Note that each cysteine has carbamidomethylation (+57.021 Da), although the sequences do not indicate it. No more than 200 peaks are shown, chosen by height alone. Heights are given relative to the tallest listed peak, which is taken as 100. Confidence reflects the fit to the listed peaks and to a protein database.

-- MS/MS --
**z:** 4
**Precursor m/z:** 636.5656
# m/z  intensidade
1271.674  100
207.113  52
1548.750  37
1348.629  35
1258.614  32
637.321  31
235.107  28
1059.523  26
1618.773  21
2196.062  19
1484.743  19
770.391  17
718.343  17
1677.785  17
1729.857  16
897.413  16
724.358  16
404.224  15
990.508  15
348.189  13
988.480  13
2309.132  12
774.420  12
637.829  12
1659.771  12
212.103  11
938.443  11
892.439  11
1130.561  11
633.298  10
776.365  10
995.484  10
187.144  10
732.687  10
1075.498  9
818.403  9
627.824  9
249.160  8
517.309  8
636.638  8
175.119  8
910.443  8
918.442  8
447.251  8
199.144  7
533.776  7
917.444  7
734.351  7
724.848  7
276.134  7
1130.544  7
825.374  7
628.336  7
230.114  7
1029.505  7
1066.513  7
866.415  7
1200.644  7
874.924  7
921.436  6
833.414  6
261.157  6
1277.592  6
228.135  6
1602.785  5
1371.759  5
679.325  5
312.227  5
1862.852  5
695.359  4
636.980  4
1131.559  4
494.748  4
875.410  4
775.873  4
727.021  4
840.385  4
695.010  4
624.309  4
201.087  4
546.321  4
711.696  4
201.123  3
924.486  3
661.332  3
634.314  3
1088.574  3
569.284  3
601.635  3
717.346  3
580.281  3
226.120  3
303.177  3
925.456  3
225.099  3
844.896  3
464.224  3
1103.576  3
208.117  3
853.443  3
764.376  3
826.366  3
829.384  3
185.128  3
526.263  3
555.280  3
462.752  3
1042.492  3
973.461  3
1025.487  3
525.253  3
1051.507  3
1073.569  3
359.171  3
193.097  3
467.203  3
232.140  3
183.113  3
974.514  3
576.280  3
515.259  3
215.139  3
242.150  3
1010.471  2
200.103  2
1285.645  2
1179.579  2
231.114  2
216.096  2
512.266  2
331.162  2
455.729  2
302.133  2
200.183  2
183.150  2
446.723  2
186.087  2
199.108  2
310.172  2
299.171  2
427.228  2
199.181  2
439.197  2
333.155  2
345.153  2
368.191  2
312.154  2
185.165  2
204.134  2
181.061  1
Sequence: AYINTNHPNFLGAAAAM(ox)SHVVSNK
Assignment confidence: confident
Theoretical neutral mass: 2542.2387 Da
Precursor mass error: -2.1 ppm
Explained intensity: 30%
Bonds covered: 13 of 23
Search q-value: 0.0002
From protein: dynamin GTPase (SMACR_08468, A0A8S8ZH50)
Protein positions: 505-528
Organism: Sordaria macrospora
Fragment assignments:
internal GAA: 200.10
a(2): 207.11
a(2) isotope: 208.12
b(2): 235.11
internal LGA: 242.15
y(2): 261.16
y(3)-NH3: 331.16
b(3): 348.19
internal PNF: 359.17
y(4): 447.25
y(9)++: 494.75
y(5): 546.32
b(11)-H2O++: 634.31
b(21)+++: 732.69
b(14)-NH3++: 734.35
y(22)+++: 770.39
y(8)-CH4SO: 853.44
y(8): 917.44
y(8) isotope: 918.44
y(9)-CH4SO: 924.49
y(18)-NH3++: 925.46
y(9): 988.48
b(9): 1025.49
y(10)-NH3: 1042.49
y(10): 1059.52
y(11): 1130.56
y(11) isotope: 1131.56
y(13): 1258.61
b(11): 1285.65
b(14): 1484.74
y(17): 1729.86
b(21): 2196.06
y(22): 2309.13

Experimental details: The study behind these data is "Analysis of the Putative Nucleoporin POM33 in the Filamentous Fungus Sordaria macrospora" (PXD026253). Organism(s): Sordaria macrospora. The sample: material: mycelium; medium: biomalt maize medium (BMM), liquid; time: 3 days growth; extract: anti-TagRFP-T pulldown, in-gel tryptic digest. The digesting enzyme was trypsin. What were the spectra measured on? Q Exactive HF. Peaks come from MaxQuant's processed lists, in which most multiply charged fragments are given as 1+.